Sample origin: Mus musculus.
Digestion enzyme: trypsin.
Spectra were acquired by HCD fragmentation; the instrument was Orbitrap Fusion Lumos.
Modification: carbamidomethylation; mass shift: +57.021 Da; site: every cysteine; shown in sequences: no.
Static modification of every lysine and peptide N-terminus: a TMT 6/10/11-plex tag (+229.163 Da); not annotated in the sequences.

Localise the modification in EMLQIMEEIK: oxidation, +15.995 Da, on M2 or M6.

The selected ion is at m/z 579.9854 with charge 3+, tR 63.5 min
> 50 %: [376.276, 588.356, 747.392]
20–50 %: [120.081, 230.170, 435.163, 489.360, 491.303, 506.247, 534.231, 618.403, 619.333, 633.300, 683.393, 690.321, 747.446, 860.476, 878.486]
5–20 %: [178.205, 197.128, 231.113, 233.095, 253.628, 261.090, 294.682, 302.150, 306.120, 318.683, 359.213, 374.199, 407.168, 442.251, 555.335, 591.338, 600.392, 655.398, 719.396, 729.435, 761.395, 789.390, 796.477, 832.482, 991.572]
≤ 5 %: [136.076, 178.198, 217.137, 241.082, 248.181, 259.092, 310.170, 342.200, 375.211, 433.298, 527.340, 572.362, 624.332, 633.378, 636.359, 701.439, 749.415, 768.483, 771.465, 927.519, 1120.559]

The site of modification is M2; the peptide is EM[+15.9949]LQIMEEIK. Agreement with b2 at 506.247, b3 at 619.333 and b4 at 747.392 is found for M2 but not for M6.

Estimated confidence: very likely, 90%
Annotation:
cleaved tag 230.17
int(ME-CO) 233.10
int(EE-H2O) 241.08
int(EE) 259.09
int(ME) 261.09
b1 359.21
y1 376.28
b2-CH4SO 442.25
y2 489.36
b2 506.25
b3-CH4SO 555.34
a3 591.34
y3-H2O 600.39
y3 618.40
b3 619.33
b4-CH4SO 683.39
a4 719.40
y4-H2O 729.44
b4 747.39
y4 747.45
b5-CH4SO 796.48
a5 832.48
b5 860.48
y5 878.49
b6-CH4SO 927.52
y6 991.57
b7 1120.56